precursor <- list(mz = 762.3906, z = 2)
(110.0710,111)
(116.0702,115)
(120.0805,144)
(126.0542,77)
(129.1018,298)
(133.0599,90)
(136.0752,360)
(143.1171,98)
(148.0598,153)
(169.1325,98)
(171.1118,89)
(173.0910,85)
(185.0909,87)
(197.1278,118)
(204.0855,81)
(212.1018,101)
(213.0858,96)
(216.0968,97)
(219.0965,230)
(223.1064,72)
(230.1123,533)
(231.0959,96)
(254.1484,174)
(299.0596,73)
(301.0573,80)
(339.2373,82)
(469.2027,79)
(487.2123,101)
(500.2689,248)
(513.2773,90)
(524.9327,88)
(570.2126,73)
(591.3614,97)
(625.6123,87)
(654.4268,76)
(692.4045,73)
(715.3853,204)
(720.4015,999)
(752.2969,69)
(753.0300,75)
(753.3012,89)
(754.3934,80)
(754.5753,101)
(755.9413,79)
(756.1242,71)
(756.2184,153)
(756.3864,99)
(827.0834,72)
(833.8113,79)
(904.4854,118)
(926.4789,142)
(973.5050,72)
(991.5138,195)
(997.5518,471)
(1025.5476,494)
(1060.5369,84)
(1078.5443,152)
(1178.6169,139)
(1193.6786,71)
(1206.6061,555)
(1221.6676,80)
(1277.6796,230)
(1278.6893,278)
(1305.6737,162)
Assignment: (pyro)-QPIRIEPSSSQVAE [99%]
Chemical formula: C65H106N18O24
Source protein: Basement membrane-specific heparan sulfate proteoglycan core protein (HSPG2, P98160)
Protein positions: 2341-2354
Measured neutral mass: 1522.767 Da
Residues whose order the peaks leave open: Q1-I5, P7-S8
Matched peaks:
* 148.06 = y1
* 219.10 = y2
* 487.21 = int PSSSQ
* 591.36 = b5
* 692.40 = a6
* 720.40 = b6
* 904.49 = b8
* 973.51 = b9-18
* 991.51 = b9
* 1060.54 = b10-18
* 1078.54 = b10
* 1178.62 = a11
* 1206.61 = b11
* 1277.68 = a12
* 1278.69 = a12 isotope
* 1305.67 = b12

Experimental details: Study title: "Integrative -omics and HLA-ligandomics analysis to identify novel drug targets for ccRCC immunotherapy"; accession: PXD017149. The sample was sourced from Homo sapiens. Conditions of this sample: material: tumor tissue; clinical group: clear cell renal cell carcinoma; extract: HLA class II peptides (Tü39 and L243 immunoprecipitation). These are peptides measured without any protease digest. MS/MS on LTQ Orbitrap, fragmentation by HCD.